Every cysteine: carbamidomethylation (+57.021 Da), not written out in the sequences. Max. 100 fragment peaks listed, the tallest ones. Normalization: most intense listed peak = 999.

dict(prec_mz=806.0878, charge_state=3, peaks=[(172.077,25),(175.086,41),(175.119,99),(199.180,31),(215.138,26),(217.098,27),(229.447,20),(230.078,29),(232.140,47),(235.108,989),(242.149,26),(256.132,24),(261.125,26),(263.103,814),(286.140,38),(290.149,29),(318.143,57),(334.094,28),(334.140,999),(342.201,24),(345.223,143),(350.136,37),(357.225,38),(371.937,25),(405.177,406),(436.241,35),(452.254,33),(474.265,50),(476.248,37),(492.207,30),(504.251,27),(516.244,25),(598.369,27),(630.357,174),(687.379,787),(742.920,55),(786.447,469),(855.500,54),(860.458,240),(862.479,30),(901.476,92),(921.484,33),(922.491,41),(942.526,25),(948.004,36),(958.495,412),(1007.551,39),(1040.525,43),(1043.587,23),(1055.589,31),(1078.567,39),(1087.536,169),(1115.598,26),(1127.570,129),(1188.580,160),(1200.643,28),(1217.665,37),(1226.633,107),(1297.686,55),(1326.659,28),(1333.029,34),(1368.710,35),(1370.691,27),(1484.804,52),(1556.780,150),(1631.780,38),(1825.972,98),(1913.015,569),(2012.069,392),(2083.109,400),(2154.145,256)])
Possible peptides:
#1 DFAAVSLRPGTLTEGDVGGVELGR | firm
Modified residues: none; Theoretical neutral mass: 2415.2394 Da; Share of listed intensity explained: 85%; Cleavages seen: 18 of 23; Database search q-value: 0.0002; Measured neutral mass: 2415.242 Da; Residues whose order the peaks leave open: D1-F2, L7-R8, P9-T11, G19-V20
Peaks accounted for: 175.119 [y1], 215.138 [int TL], 232.140 [y2], 235.108 [a2], 242.149 [int AAV], 256.132 [int PGT], 263.103 [b2], 286.140 [int GVE], 290.149 [int FAA], 334.140 [b3], 342.201 [int VEL], 345.223 [y3], 357.225 [int SLR], 405.177 [b4], 474.265 [y4], 476.248 [a5], 504.251 [b5], 630.357 [y6], 687.379 [y7], 786.447 [y8], 860.458 [b8], 901.476 [y9], 948.004 [y19-H2O(2+)], 958.495 [y10], 1087.536 [y11], 1115.598 [b11], 1188.580 [y12], 1556.780 [y16], 1825.972 [y18], 1913.015 [y19], 2012.069 [y20], 2083.109 [y21], 2154.145 [y22]

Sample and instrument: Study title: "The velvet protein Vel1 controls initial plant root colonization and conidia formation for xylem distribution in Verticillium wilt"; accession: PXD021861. The sample was prepared from Verticillium dahliae JR2. The sample: strain: JR2; material: mycelium; medium: potato dextrose medium; time: 72 h growth; extract: GFP-Trap affinity pull-down. Enzyme: trypsin. The measurements were made on Q Exactive HF. Fragment m/z values are singly charged equivalents where a charge could be assigned, and as recorded otherwise.